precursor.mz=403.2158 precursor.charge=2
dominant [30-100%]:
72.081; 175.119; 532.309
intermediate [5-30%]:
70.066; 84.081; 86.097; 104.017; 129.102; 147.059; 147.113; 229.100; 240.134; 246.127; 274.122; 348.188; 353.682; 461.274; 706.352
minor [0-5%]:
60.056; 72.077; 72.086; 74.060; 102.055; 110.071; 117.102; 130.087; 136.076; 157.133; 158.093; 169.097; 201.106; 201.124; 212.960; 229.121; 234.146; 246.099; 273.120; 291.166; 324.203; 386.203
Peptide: VC[Propionamide]ALGGSK (99%)
Formula: C33H60N10O11S | Explained intensity: 65% | Bond coverage: 7 of 7 | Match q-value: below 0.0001 | Taxon: Bos taurus | Order taken from the database: none
What each peak is: 147.113 = y1 | 234.146 = y2 | 291.166 = y3 | 348.188 = y4 | 461.274 = y5 | 532.309 = y6 | 706.352 = y7 | 353.682 = y7++ | 274.122 = b2 | 129.102 = y1-H2O | 130.087 = y1-NH3 | 246.127 = a2 | 72.081 = immonium V | 84.081 = immonium K-NH3 | 86.097 = immonium L/I

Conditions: The sample was sourced from Bos taurus. Conditions of this sample: strain: German Holstein; material: kidney cortex and medulla; medium: total mixed ration, 15% crude protein. Proteins were subjected to digestion with trypsin. MS used: Q Exactive HF.